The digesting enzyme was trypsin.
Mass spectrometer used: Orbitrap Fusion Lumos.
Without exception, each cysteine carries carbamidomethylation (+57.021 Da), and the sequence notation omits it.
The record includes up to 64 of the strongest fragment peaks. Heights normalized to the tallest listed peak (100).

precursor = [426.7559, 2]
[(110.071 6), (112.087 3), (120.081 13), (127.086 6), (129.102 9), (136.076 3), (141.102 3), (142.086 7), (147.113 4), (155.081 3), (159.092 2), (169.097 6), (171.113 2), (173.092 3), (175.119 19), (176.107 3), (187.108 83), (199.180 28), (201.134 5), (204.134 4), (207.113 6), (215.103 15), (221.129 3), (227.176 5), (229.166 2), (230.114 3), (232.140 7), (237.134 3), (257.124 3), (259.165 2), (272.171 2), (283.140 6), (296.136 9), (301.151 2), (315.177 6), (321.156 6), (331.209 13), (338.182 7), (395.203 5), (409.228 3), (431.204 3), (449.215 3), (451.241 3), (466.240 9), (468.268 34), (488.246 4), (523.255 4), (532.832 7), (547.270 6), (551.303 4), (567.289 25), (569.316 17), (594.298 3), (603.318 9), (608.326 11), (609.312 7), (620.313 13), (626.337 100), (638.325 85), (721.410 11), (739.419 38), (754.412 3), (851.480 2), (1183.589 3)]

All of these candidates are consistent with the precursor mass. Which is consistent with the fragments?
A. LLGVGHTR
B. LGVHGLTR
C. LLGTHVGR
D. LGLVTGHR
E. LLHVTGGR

Best fit: C

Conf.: 99%
What each peak is: 110.071 is Imm-H, 112.087 is Imm-R-NH3, 171.113 is internal LG, 175.119 is y1, 199.180 is a2, 227.176 is b2, 232.140 is y2, 237.134 is internal HV, 296.136 is internal GTH, 331.209 is y3, 338.182 is internal THV, 395.203 is internal GTHV, 451.241 is y4-NH3, 468.268 is y4, 551.303 is y5-H2O, 569.316 is y5, 608.326 is y6-H2O, 609.312 is y6-NH3, 626.337 is y6, 721.410 is y7-H2O, 739.419 is y7